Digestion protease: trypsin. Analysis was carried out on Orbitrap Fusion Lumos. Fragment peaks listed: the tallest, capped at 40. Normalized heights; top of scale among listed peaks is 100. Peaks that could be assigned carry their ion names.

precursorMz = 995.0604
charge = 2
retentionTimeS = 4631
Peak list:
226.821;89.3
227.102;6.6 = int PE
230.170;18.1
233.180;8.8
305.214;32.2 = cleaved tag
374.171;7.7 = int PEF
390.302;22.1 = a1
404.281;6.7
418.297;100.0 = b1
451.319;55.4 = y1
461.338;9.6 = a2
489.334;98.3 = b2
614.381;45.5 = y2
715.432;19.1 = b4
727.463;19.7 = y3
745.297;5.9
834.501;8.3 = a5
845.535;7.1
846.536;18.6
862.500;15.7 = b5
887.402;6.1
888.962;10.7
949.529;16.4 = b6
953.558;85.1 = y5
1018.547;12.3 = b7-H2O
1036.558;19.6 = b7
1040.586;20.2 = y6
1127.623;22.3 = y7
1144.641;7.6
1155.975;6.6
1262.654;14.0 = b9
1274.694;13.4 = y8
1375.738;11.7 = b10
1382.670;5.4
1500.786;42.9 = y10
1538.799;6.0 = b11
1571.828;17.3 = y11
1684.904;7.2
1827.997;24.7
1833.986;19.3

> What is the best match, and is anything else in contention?
(tmtpro)-LAPEFSSPEIYK(tmtpro)
Confidence: firm
Alternative assignments: none

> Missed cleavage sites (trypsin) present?
No, none.

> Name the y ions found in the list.
y1, y2, y3, y5, y6, y7, y8, y10 and y11.

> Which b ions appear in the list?
b1, b2, b4, b5, b6, b7, b9, b10 and b11.

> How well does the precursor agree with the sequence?
Calculated m/z 995.0631 implies an error of -2.7 ppm.